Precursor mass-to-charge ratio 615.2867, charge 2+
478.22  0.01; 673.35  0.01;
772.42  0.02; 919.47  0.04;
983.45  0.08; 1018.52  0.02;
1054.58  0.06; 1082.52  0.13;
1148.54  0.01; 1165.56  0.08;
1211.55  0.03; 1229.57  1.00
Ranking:
1. M[Oxidation]YSKKDDVVE | fairly high
Modified residues: oxidation on M1
Formula: C52H84N12O20S
Theoretical neutral mass: 1228.5646 Da
Mass error: -4.6 ppm
Matched intensity: 85%
Bonds covered: 3 of 9
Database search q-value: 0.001
Protein: Protein disulfide-isomerase A6 homolog (pdi-6, Q11067)
Residues: 19-28
Taxon: Caenorhabditis elegans
Measured neutral mass: 1228.559 Da
Peptide ends: one end was not made by the enzyme
Order taken from the database: M1-Y2, S3-V8
Peak identities:
1229.57 → p
1082.52 → b9
983.45 → b8
919.47 → y8
1018.52 → b9-CH4SO

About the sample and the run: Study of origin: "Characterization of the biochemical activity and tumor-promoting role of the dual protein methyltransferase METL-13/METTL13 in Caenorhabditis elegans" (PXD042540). The sample was obtained from Caenorhabditis elegans. The protease used was Glu-C.